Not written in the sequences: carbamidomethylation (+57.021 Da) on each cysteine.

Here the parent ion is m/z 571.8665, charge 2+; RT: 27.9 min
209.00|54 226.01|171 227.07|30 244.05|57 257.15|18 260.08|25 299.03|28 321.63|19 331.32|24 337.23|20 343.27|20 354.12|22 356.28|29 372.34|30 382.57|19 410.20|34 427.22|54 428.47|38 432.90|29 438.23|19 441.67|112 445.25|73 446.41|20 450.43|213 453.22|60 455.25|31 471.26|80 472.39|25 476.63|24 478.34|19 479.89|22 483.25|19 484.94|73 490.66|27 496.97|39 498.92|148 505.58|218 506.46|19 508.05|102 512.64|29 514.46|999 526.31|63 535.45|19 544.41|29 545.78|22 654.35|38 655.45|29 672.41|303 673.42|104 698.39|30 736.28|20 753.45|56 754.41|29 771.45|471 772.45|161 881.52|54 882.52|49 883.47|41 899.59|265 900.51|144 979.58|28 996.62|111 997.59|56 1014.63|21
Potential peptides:
* DKKVVKNALK - 99%
Modifications: none
Theoretical neutral mass: 1141.7183 Da
Precursor error: +0.1 ppm
Intensity explained: 73%
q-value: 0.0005
Species: Schizosaccharomyces pombe
Neutral mass: 1141.718 Da
Order not shown by the fragments: V5-K6
What each peak is: {"y_9(2+)": 514.46, "y_7": 771.45, "y_6": 672.41, "y_8": 899.59, "y_8(2+)": 450.43, "b_2-H2O": 226.01, "y_7 M+1": 772.45, "b_9(2+)": 498.92, "y_8 M+1": 900.51, "b_9": 996.62, "y_6 M+1": 673.42, "b_4": 471.26, "y_4": 445.25, "b_4-H2O": 453.22, "b_2": 244.05, "b_9 M+1": 997.59, "y_7-H2O": 753.45, "y_8-H2O": 881.52, "y_4-H2O": 427.22, "b_8": 883.47, "b_3": 372.34, "b_6": 698.39, "b_9-NH3": 979.58, "b_4 M+1": 472.39, "y_2": 260.08, "y_3": 331.32, "b_3-H2O": 354.12, "y_4 M+1": 446.41}

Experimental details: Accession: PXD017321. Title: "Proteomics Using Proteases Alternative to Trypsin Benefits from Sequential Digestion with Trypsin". Sampled organism(s): Schizosaccharomyces pombe OY26. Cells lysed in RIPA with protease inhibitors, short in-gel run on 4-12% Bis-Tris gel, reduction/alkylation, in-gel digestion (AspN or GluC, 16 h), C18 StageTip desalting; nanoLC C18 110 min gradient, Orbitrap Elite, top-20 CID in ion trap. Sample details: strain: oy26; material: whole cell lysate; extract: in-gel digest with AspN. Cleavage enzyme: Asp-N. Tandem mass spectra were obtained on LTQ Orbitrap Elite by means of CID fragmentation. Expect fragment mass errors of up to 0.5 m/z.